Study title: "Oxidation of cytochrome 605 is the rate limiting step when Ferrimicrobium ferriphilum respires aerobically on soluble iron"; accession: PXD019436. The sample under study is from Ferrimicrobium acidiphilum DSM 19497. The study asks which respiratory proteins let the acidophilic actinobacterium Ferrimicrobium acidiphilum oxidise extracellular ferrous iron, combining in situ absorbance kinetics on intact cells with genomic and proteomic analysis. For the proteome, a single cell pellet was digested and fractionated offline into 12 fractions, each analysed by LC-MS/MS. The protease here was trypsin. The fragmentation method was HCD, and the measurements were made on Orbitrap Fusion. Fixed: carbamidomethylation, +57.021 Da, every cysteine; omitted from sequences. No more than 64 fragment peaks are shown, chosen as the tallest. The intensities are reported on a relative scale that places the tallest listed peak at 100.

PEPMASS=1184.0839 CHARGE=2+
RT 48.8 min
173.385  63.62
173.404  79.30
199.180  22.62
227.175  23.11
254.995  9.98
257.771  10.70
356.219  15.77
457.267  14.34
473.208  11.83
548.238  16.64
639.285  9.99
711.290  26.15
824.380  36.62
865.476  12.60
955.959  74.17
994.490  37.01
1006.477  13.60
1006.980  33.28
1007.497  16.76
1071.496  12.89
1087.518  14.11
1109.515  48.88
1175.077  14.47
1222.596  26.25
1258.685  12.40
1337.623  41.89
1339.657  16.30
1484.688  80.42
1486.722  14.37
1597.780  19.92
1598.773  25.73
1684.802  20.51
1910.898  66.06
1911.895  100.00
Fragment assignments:
* 548.238 = y4
* 711.290 = y5 +Y
* 824.380 = y6 +L
* 994.490 = y8 +GL
* 1109.515 = y9 +D
* 1222.596 = y10 +I
* 1337.623 = y11 +D
* 1484.688 = y12 +F
* 1597.780 = y13 +L
* 1684.802 = y14 +S
* 1910.898 = y16 +PE
* 955.959 = y16^2
* 1006.477 = y17^2 +T
* 227.175 = b2 +IL
* 356.219 = b3 +E
* 457.267 = b4 +T
* 865.476 = b8-H2O
* 199.180 = a2
* 1175.077 = precursor-H2O^2
* 1598.773 = y13 M+1
* 1911.895 = y16 M+1
Sequence: ILETPESLFDIDGLLYDEER (confidence 99%)
Formula: C106H163N23O38; Calculated mass: 2366.1529 Da; Explained intensity: 71%; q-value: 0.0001; Organism: Ferrimicrobium acidiphilum; Precursor neutral mass: 2366.153 Da; Order not fixed by the main ion series: P5-E6, G13-L14, D17-R20